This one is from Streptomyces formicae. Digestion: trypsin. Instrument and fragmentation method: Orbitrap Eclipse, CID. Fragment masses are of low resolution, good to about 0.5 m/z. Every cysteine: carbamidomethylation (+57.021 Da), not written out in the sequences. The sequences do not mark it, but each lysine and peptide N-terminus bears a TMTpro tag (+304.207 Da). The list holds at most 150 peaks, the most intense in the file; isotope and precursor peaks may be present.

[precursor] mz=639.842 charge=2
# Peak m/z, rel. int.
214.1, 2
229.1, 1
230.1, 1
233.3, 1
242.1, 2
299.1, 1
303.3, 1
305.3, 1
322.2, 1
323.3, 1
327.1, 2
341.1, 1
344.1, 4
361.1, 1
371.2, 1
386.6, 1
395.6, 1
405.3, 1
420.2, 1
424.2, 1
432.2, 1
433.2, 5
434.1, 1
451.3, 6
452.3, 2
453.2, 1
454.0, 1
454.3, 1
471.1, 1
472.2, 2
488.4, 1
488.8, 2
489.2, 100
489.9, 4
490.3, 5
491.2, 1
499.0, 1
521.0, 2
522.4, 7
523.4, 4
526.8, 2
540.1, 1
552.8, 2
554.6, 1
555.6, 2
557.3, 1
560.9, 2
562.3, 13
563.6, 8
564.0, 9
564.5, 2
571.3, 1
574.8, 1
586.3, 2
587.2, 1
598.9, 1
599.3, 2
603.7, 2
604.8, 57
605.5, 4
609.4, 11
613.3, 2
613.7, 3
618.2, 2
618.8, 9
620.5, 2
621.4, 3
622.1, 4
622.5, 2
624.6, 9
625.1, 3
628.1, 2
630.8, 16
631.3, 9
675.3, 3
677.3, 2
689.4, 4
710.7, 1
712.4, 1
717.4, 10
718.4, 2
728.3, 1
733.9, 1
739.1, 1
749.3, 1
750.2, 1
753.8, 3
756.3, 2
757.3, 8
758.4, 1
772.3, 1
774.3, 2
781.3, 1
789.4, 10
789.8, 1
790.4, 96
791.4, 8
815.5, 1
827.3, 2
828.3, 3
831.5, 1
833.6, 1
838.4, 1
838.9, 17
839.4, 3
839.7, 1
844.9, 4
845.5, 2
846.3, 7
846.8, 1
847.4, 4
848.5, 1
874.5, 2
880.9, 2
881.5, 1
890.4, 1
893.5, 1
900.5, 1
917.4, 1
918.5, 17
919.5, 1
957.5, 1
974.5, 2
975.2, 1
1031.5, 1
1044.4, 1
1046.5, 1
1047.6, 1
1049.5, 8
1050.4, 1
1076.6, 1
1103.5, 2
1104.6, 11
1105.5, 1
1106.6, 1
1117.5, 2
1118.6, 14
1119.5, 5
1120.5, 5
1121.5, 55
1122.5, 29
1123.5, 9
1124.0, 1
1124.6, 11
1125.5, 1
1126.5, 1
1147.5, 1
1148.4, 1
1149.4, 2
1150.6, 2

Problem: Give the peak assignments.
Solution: 489.2 is y4; 717.4 is y6; 846.3 is y7; 433.2 is b1; 562.3 is b2; 675.3 is b3; 790.4 is b4; 847.4 is b5; 918.5 is b6; 1104.6 is b7; 344.1 is y2-NH3; 586.3 is y5-H2O; 828.3 is y7-H2O; 630.8 is precursor-H2O++; 434.1 is b1 isotope; 718.4 is y6 isotope; 791.4 is b4 isotope; 848.5 is b5 isotope; 919.5 is b6 isotope; 1105.5 is b7 isotope

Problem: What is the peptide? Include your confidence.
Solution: QELDGAWR
Posterior probability: 0.99

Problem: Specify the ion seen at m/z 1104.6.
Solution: m/z 1104.6 is due to b7, that is, the first 7 residues (QELDGAW), charge 1+.